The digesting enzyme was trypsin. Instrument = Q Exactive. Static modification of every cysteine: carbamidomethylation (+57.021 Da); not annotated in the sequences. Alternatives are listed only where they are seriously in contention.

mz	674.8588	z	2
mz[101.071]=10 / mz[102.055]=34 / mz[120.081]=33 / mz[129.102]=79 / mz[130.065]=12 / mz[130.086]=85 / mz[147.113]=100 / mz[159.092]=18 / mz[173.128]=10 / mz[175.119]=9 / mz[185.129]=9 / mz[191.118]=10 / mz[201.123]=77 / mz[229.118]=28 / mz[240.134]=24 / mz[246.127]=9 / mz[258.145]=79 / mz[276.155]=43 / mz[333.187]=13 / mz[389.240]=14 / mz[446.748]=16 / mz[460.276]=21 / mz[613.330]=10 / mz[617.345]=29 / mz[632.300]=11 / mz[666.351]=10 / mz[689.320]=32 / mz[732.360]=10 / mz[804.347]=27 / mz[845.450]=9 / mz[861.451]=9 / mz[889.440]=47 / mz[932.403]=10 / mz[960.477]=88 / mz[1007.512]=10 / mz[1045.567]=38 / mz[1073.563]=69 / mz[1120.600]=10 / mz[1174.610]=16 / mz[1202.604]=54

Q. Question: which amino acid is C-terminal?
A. The residue is lysine (K).

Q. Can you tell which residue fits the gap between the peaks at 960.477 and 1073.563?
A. The spacing of 113.086 matches leucine or isoleucine (L/I), whose residue mass is 113.084.

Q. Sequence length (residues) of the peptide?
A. 11 amino acid residues.

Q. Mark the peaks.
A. {"147.113": "y1 +K", "276.155": "y2 +E", "389.240": "y3 +L", "460.276": "y4 +A", "446.748": "y7++ +RFE", "1007.512": "y8 +D", "1120.600": "y9 +L", "617.345": "y10++ +L", "229.118": "b2 +DL", "613.330": "b5 +LDR", "889.440": "b7 +FE", "960.477": "b8 +A", "1073.563": "b9 +L", "1202.604": "b10 +E", "129.102": "y1-H2O", "130.086": "y1-NH3", "258.145": "y2-H2O", "201.123": "a2", "861.451": "a7", "1045.567": "a9", "1174.610": "a10", "666.351": "precursor-NH3++", "185.129": "AL internal", "102.055": "imm. E", "120.081": "imm. F"}

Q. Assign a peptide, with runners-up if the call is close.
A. DLLDRFEALEK, probability 99%

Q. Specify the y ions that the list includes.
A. y1, y2, y3, y4, y7, y8, y9 and y10.